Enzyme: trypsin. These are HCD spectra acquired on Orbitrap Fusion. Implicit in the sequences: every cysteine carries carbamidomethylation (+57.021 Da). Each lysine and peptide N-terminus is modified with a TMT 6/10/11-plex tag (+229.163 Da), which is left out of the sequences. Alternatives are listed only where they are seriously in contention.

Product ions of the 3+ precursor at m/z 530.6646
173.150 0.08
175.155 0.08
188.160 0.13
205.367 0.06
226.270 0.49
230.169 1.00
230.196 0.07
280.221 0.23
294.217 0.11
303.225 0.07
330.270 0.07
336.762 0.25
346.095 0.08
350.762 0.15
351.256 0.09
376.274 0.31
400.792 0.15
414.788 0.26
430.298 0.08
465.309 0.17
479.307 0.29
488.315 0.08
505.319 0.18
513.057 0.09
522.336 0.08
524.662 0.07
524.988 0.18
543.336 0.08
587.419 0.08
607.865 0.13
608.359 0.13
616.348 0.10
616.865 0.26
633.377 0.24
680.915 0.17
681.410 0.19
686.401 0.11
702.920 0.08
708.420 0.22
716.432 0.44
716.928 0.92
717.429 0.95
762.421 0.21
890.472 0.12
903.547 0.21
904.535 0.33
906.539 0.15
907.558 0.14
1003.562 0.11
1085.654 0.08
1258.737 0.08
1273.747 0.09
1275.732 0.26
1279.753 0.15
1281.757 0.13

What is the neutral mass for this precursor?
1588.972 Da; that is (m/z − 1.00728) times 3.

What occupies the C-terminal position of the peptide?
K, that is, lysine.

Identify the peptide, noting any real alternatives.
KLQEQEK
Conf.: almost certain, 99%

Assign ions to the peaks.
y1+ at 376.274; y2+ at 505.319; y3+ at 633.377; y4+ at 762.421; y5+ at 890.472; y6+ at 1003.562; b1+ at 587.419; b1++ at 294.217; b2++ at 350.762; b3++ at 414.788; b4++ at 479.307; b5+ at 1085.654; b5++ at 543.336; b6++ at 607.865; y3-NH3+ at 616.348; prec-H2O+++ at 524.662; prec-NH3+++ at 524.988; tag ion at 230.169